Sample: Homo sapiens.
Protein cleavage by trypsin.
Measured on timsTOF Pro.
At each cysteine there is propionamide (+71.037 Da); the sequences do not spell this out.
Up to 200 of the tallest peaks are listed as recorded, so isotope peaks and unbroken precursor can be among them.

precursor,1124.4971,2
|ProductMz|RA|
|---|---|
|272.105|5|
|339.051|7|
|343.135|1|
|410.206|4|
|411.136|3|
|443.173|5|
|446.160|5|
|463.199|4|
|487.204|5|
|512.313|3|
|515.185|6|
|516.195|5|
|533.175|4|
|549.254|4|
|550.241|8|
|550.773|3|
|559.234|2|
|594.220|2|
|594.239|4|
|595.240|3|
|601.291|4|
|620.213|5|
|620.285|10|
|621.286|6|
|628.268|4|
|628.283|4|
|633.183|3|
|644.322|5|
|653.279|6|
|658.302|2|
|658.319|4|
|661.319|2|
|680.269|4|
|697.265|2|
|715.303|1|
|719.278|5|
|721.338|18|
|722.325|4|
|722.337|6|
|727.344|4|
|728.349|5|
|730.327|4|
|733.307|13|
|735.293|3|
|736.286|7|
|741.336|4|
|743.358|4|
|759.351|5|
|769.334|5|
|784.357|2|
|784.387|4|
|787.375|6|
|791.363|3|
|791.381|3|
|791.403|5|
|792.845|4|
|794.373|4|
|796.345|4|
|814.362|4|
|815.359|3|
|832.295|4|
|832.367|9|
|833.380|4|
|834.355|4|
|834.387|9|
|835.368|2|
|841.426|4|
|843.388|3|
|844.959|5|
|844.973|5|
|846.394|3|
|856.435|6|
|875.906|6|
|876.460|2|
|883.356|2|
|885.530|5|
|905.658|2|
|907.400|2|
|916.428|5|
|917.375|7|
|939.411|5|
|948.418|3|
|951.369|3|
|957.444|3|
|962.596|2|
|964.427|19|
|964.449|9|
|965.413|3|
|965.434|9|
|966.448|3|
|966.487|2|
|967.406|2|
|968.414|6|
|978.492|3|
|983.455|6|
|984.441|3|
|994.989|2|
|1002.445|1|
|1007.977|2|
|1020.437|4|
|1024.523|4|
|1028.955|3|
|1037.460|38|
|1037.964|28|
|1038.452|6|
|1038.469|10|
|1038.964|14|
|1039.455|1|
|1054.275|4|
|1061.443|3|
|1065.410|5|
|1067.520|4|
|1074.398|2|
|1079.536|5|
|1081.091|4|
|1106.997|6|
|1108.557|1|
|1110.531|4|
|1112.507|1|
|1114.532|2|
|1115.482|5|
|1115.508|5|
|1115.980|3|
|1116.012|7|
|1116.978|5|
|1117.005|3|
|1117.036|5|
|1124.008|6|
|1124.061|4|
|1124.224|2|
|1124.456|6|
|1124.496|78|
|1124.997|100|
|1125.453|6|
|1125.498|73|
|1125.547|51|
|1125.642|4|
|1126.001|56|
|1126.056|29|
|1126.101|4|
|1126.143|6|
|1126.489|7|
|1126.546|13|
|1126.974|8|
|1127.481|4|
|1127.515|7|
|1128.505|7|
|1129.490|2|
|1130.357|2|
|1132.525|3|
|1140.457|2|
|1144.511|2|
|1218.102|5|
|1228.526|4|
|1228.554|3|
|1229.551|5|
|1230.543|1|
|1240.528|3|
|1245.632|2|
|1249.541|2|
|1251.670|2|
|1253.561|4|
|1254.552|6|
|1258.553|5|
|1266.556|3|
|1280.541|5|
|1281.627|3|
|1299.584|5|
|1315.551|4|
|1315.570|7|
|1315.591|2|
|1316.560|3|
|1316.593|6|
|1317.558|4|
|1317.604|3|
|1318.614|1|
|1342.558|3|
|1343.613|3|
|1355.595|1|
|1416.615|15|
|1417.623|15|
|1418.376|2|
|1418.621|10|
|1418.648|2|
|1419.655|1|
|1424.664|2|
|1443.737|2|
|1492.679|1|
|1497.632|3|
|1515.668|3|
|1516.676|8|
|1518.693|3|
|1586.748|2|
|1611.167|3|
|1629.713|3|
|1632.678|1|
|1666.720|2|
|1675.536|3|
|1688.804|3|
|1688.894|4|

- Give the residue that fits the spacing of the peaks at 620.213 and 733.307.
  The observed gap, 113.094, agrees with the residue mass of leucine or isoleucine (L/I), 113.084.

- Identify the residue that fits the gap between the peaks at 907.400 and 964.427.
  The step is 57.027; glycine (G) has residue mass 57.021 and matches it.

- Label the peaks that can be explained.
  m/z 549.254: y4
m/z 620.285: y5
m/z 721.338: y6
m/z 907.400: y7
m/z 964.427: y8
m/z 1127.515: y9
m/z 1228.526: y10
m/z 1315.570: y11
m/z 1416.615: y12
m/z 1515.668: y13
m/z 1037.460: y17^2
m/z 620.213: b5
m/z 733.307: b6
m/z 832.367: b7
m/z 1020.437: b9
m/z 1028.955: y17-17^2
m/z 814.362: b7-18
m/z 1002.445: b9-18
m/z 1266.556: b11-18
m/z 1115.482: prec-18^2
m/z 1124.496: prec^2
m/z 559.234: int(PCCI)
m/z 658.302: int(PCCIV)
m/z 759.351: int(PCCIVT)
m/z 621.286: y5 isotope
m/z 722.337: y6 isotope
m/z 815.359: b7-18 isotope
m/z 965.434: y8 isotope
m/z 1037.964: y17^2 isotope
m/z 1038.469: y17^2 2nd isotope
m/z 1038.964: y17^2 3rd isotope
m/z 1115.980: prec-18^2 isotope
m/z 1124.997: prec^2 isotope
m/z 1125.498: prec^2 2nd isotope
m/z 1126.001: prec^2 3rd isotope
m/z 1417.623: y12 isotope
m/z 1418.621: y12 2nd isotope

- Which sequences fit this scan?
  SSPCCIVTSTYGWTANMER
Probability correct: 0.99

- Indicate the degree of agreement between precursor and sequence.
  We calculate m/z 1124.4952, so the error is +1.7 ppm.